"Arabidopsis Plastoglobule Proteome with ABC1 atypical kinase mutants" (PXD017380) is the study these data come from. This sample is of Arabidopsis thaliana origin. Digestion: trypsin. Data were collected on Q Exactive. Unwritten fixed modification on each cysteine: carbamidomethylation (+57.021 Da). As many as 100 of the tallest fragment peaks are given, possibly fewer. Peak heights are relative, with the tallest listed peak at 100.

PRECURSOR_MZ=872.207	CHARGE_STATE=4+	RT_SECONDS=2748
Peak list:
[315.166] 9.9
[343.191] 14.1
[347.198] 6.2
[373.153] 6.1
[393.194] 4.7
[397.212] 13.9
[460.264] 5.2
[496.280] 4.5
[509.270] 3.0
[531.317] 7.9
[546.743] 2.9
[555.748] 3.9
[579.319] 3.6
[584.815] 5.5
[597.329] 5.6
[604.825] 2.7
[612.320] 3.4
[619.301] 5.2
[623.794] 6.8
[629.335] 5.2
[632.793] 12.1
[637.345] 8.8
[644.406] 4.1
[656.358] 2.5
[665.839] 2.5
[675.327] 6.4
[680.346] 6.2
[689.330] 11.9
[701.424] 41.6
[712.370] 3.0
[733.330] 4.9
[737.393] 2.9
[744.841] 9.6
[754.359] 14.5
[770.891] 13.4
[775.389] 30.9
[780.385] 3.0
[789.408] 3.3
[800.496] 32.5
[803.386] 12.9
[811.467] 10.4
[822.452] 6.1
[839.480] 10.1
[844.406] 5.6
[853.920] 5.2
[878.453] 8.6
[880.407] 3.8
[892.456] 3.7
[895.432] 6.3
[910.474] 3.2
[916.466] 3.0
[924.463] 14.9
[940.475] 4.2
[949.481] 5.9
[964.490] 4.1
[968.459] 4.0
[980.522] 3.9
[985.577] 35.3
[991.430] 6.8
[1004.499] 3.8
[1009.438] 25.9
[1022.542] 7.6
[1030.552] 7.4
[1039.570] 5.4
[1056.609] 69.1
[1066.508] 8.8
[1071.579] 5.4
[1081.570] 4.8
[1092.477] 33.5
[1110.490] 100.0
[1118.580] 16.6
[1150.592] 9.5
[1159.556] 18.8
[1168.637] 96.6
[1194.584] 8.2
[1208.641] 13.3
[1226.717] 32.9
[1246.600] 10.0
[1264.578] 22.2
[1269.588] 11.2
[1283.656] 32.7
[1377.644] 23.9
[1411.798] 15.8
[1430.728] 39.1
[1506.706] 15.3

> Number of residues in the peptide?
Number of residues: 35.

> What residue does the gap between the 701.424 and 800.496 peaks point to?
Here the gap is 99.072, a match for valine (V) with its residue mass of 99.068.

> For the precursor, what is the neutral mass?
3484.799 Da, where the mass equals 4 times (m/z − 1.00728).

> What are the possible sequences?
TPGHPENFETPGIEVTTGPLGQGIANAVGLALAEK 0.99

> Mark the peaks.
- 1110.490: b10
- 1056.609: y11
- 701.424: y7
- 985.577: y10
- 1092.477: b10-H2O
- 1226.717: y13
- 800.496: y8
- 1009.438: b9
- 1377.644: b13
- 1264.578: b12
- 1411.798: y15
- 1506.706: b14
- 397.212: internal PGIE
- 803.386: b15²⁺
- 632.793: b12²⁺
- 689.330: b13²⁺
- 811.467: y17²⁺
- 744.841: b14-H2O²⁺
- 1066.508: b21²⁺
- 531.317: y5
- 623.794: b12-H2O²⁺
- 991.430: b9-H2O
- 895.432: b17-H2O²⁺
- 347.198: y3
- 597.329: internal PGIEVT
- 1039.570: y11-NH3
- 853.920: b16²⁺
- 733.330: b7
- 393.194: b4
- 496.280: internal PGIEV
- 644.406: y6
- 555.748: b10²⁺
- 880.407: b8
- 546.743: b10-H2O²⁺

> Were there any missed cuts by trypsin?
It has none.

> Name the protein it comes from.
Transketolase-1, chloroplastic (TKL-1, Q8RWV0), residues 175 to 209 (shared; other genes: 1).

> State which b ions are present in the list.
b4, b7, b8, b9, b10, b12, b13, b14, b15, b16 and b21.

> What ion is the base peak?
The ion at m/z 1110.490 is b10, corresponding to the first 10 residues (TPGHPENFET), charge 1+.